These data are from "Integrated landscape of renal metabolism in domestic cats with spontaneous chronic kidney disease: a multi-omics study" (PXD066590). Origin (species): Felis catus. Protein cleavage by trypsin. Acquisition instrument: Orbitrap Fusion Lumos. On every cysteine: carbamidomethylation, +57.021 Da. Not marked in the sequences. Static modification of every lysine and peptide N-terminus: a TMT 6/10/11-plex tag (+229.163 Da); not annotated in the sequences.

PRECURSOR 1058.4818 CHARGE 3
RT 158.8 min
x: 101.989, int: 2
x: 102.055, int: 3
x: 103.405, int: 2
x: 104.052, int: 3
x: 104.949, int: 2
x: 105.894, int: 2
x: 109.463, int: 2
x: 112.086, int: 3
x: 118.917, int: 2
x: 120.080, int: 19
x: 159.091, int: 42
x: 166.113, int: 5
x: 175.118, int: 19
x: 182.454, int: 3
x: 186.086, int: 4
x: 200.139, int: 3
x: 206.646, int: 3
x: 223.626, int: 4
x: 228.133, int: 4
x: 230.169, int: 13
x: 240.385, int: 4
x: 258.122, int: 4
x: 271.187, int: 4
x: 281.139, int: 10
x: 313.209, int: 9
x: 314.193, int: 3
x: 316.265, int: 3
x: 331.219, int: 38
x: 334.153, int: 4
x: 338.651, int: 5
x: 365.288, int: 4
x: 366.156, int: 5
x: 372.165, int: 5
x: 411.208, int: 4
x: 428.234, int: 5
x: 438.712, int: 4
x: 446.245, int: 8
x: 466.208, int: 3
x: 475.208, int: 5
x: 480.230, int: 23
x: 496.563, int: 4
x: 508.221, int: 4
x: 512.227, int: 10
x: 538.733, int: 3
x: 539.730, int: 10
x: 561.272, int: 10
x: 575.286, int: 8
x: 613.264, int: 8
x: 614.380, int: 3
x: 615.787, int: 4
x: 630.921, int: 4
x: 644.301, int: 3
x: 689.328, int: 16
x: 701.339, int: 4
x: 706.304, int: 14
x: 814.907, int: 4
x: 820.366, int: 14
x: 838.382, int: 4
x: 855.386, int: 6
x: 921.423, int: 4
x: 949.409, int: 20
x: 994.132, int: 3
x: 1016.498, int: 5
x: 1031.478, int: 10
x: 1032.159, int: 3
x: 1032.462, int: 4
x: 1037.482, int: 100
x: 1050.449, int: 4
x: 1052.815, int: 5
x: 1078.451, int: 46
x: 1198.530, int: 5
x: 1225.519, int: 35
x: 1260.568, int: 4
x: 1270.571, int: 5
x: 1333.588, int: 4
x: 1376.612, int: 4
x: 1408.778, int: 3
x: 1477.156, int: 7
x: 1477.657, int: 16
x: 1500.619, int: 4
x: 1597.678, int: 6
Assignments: 102.055 is Imm-E, 104.052 is Imm-M, 112.086 is Imm-R-NH3, 120.080 is Imm-F, 159.091 is Imm-W, 166.113 is y2++, 175.118 is y1, 186.086 is internal-AN, 200.139 is internal-NL-CO, 223.626 is y3++, 228.133 is internal-NL, 230.169 is whole tag, 258.122 is internal-WA, 281.139 is y4++, 313.209 is y2-H2O, 314.193 is y2-NH3, 331.219 is y2, 334.153 is internal-FW, 338.651 is y5++, 372.165 is internal-WAN, 428.234 is b2-H2O, 438.712 is y7++, 446.245 is b2, 480.230 is y8-CH4SO++, 512.227 is y8++, 561.272 is y4, 575.286 is b3, 689.328 is b4, 820.366 is b5, 949.409 is b6, 1078.451 is b7, 1225.519 is b8
ID: ESENMEEFWANLIGGVDM[Oxidation]VTDDDRR [almost certain, 99%]
Formula: C130[13C]4H206N35[15N]O49S2 | Theoretical neutral mass: 3172.4280 Da | Cleavages seen: 14 of 24 | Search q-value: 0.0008 | Protein: Fatty acid synthase (FASN, A0ABI7YDG3) | Peptide ends: one end was not made by the enzyme | Residues whose order the peaks leave open: E1-S2, W9-D17, V19-T20